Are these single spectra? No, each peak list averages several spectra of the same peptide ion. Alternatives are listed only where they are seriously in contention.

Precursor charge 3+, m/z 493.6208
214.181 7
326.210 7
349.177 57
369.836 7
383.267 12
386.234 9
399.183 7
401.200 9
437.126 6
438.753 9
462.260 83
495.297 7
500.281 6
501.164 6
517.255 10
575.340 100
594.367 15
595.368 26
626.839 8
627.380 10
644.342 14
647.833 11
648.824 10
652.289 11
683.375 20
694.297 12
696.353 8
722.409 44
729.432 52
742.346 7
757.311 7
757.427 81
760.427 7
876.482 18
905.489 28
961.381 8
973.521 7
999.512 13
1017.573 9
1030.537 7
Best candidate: ILRPGGYFIISSR - near certain, 99%
Mods: none
Bonds covered: 9 of 12
Labelled peaks: 349.177: y3, 383.267: b3, 462.260: y4, 500.281: b9-18(2+), 575.340: y5, 594.367: b6, 626.839: y11(2+), 644.342: b12-17(2+), 683.375: y12(2+), 722.409: y6, 729.432: a7, 757.427: b7, 999.512: y9, 1017.573: b9

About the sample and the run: Taxon: Zea mays. The technique used to fragment the peptides was CID.